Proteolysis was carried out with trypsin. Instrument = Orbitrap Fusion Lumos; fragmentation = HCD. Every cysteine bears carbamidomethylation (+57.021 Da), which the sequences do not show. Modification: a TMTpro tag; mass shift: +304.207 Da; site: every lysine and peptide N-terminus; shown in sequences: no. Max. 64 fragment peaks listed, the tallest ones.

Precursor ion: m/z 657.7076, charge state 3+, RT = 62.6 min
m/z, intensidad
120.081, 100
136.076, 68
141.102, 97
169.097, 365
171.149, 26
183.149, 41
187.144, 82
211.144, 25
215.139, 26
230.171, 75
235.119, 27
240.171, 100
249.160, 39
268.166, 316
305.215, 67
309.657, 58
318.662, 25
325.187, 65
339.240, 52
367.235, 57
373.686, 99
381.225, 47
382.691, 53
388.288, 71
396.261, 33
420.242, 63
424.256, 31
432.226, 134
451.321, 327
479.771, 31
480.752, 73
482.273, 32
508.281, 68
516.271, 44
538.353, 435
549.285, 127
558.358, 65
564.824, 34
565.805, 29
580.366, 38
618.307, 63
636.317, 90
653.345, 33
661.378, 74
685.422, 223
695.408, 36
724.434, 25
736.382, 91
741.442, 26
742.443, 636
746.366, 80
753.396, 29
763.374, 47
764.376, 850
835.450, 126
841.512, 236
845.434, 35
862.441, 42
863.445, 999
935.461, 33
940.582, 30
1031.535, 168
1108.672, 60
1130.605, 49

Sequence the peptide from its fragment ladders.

Converting the precursor at m/z 657.7076 (3+) to neutral mass gives 1970.101 Da.

y ladder (C-terminus first), start = water + proton (19.018):
y1 451.321: +432.303 = K(+304.21)
y2 538.353: +87.032 = S
y3 685.422: +147.069 = F
y4 742.443: +57.021 = G
y5 841.512: +99.069 = V
y6 940.582: +99.070 = V
y8 1108.672: +168.090 = a gap (could be A + P, in either order)
Gap from the last y ion to MH+: 862.44 = an open gap

b series from the N-terminal end, starting value H+ (1.007):
b1 420.242: +419.235 = D with the terminal +304.21
b2 549.285: +129.043 = E
b3 636.317: +87.032 = S
b4 764.376: +128.059 = Q
b5 863.445: +99.069 = V
b7 1031.535: +168.090 = a gap (could be A + P, in either order)
b8 1130.605: +99.070 = V

Putting the steps together: DESQV<gap 168.090>VVGFSK. This is not a full sequence.

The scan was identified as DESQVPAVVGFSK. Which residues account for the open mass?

168.090 = PA (calculated 168.090)
The whole peptide comes to 1970.097 Da, against 1970.101 measured.

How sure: 99%
Fragment matches: 120.081 (immonium F) | 141.102 (PA-CO internal) | 169.097 (PA internal) | 268.166 (VPA internal) | 305.215 (intact tag) | 325.187 (QVP internal) | 367.235 (VPAV internal) | 420.242 (b1) | 424.256 (PAVVG internal) | 451.321 (y1) | 538.353 (y2) | 549.285 (b2) | 618.307 (b3-H2O) | 636.317 (b3) | 685.422 (y3) | 724.434 (y4-H2O) | 736.382 (a4) | 742.443 (y4) | 746.366 (b4-H2O) | 764.376 (b4) | 835.450 (a5) | 841.512 (y5) | 845.434 (b5-H2O) | 863.445 (b5) | 940.582 (y6) | 1031.535 (b7) | 1108.672 (y8) | 1130.605 (b8)